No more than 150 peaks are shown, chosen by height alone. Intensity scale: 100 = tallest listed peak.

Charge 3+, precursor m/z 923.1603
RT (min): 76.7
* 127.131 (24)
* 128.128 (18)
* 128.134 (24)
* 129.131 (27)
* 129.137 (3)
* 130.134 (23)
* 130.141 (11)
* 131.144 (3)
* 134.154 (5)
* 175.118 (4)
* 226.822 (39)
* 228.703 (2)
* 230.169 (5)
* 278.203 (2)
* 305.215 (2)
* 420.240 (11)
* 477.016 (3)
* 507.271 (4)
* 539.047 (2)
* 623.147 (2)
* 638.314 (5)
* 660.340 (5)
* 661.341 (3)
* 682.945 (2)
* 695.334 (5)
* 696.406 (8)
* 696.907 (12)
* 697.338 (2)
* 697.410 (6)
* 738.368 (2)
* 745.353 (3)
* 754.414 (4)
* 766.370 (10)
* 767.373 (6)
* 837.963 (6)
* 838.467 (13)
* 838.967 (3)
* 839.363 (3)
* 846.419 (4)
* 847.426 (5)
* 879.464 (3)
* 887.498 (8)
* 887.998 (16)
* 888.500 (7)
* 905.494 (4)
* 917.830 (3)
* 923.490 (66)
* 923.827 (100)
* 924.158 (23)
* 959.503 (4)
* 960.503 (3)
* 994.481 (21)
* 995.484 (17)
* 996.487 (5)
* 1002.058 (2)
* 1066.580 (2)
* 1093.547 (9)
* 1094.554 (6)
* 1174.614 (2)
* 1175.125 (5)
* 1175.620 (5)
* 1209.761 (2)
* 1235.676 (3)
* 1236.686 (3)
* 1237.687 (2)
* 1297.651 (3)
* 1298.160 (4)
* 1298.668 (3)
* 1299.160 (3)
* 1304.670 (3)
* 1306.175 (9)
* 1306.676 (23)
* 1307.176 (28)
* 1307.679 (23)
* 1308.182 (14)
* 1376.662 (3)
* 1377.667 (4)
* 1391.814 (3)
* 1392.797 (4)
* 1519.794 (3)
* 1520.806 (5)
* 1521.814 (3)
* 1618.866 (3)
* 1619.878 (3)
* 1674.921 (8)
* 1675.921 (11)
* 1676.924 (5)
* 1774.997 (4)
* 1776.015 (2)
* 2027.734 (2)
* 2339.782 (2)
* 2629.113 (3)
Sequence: [TMTpro]-DSMGAIDVPADK[TMTpro]LWGAQTQR, 99%
Formula: C108[13C]14H197N29[15N]4O37S
Monoisotopic mass: 2766.4620 Da
Measured neutral mass: 2766.459 Da
Order taken from the database: I6-D7, P9-D11, G15-Q19
Matched peaks:
| m/z | ion |
|---|---|
| 175.118 | y1 |
| 660.340 | y6 |
| 846.419 | y7 |
| 959.503 | y8 |
| 1391.814 | y9 |
| 696.406 | y9^2 |
| 1674.921 | y12 |
| 837.963 | y12^2 |
| 887.498 | y13^2 |
| 1174.614 | y19^2 |
| 420.240 | b1 |
| 507.271 | b2 |
| 638.314 | b3 |
| 695.334 | b4 |
| 766.370 | b5 |
| 994.481 | b7 |
| 1093.547 | b8 |
| 1376.662 | b11 |
| 305.215 | intact tag |
| 127.131 | tag reporter |
| 128.128 | tag reporter |
| 128.134 | tag reporter |
| 129.131 | tag reporter |
| 129.137 | tag reporter |
| 130.134 | tag reporter |
| 130.141 | tag reporter |
| 131.144 | tag reporter |
| 134.154 | tag reporter |
| 661.341 | y6 13C |
| 696.907 | y9^2 13C |
| 697.410 | y9^2 13C2 |
| 767.373 | b5 13C |
| 887.998 | y13^2 13C |
| 888.500 | y13^2 13C2 |
| 960.503 | y8 13C |
| 995.484 | b7 13C |
| 996.487 | b7 13C2 |
| 1094.554 | b8 13C |
| 1175.125 | y19^2 13C |
| 1175.620 | y19^2 13C2 |
| 1377.667 | b11 13C |
| 1675.921 | y12 13C |
| 1676.924 | y12 13C2 |

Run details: Proteins were subjected to digestion with trypsin. Instrument for these spectra: Orbitrap Fusion Lumos.